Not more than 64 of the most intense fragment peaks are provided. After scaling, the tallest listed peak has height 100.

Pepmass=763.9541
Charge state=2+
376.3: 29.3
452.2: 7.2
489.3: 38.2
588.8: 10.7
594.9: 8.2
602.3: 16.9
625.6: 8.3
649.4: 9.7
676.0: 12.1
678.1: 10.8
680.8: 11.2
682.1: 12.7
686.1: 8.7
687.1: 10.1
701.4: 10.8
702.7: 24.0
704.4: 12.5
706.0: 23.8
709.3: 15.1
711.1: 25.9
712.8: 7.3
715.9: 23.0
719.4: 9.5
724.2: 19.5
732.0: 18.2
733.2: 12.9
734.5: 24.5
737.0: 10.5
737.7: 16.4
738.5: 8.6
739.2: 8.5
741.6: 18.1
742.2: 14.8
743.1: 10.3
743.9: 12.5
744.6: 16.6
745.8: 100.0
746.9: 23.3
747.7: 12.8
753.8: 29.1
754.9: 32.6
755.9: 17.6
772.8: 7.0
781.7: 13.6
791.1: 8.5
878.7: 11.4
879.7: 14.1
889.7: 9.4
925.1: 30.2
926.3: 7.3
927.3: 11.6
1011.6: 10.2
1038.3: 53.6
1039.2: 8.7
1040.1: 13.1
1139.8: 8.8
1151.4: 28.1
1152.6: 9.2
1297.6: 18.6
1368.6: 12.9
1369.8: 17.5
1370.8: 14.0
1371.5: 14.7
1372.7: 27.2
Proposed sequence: (tmt)-GTTC(cam)YLILK(tmt)
Confidence in the match: 99%
Competing matches: none
PTMs: a TMT 6/10/11-plex tag on the N-terminus, carbamidomethylation on C4 and a TMT 6/10/11-plex tag on K9
Taxon: Saccharomyces cerevisiae
Measured neutral mass: 1525.894 Da
What each peak is: 376.3 y(1), 489.3 y(2), 602.3 y(3), 878.7 y(5), 1139.8 y(7), 649.4 b(4), 925.1 b(6), 1151.4 b(8), 1038.3 b(7) or y(6), 754.9 parent-H2O 2+

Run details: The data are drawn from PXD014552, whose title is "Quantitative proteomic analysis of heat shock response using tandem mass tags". Biological source: Saccharomyces cerevisiae. Experimental condition: run type: fraction series; method: TMT 2-plex, multinotch SPS-MS3, Orbitrap Fusion; fraction: fraction 4. MS2 resolution: low (0.5 m/z tolerance).